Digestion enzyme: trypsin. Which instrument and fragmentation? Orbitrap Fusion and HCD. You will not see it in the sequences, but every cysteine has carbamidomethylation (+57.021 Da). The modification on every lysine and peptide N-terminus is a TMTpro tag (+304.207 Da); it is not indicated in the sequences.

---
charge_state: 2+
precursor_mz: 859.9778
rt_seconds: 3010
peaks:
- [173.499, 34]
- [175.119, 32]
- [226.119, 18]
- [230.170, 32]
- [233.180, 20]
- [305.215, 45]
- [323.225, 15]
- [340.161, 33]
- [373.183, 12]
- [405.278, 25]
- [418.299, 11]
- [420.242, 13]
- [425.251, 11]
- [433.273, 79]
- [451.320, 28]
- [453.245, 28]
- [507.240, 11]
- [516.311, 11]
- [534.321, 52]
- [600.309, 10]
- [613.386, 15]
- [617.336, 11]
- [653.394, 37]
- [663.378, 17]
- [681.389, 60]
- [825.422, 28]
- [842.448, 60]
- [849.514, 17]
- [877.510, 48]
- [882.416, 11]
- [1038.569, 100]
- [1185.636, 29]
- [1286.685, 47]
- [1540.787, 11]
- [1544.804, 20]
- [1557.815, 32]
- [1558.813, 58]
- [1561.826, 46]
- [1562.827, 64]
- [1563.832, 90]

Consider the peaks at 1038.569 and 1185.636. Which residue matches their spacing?
A gap of 147.067 fits phenylalanine (F), residue mass 147.068.

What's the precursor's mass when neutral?
1717.941 Da, calculated as (m/z − 1.00728) × 2.

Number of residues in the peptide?
Number of residues: 12.

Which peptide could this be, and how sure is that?
QTFPVPQNISQR (confidence 99%)

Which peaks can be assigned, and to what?
175.119: y1; 226.119: internal PQ; 305.215: tag ion; 340.161: internal PQN; 373.183: y3-17; 405.278: a1; 433.273: b1; 453.245: internal PQNI; 516.311: b2-18; 534.321: b2; 600.309: y5-17; 617.336: y5; 653.394: a3; 663.378: b3-18; 681.389: b3; 825.422: y7-17; 842.448: y7; 849.514: a5; 877.510: b5; 1038.569: y9; 1185.636: y10; 1286.685: y11

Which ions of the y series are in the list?
y1, y5, y7, y9, y10 and y11.

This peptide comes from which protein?
Glutamate receptor ionotropic, delta-2 (Grid2, Q63226), residues 286 to 297.

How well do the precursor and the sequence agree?
-1.5 ppm, based on a calculated m/z of 859.9791.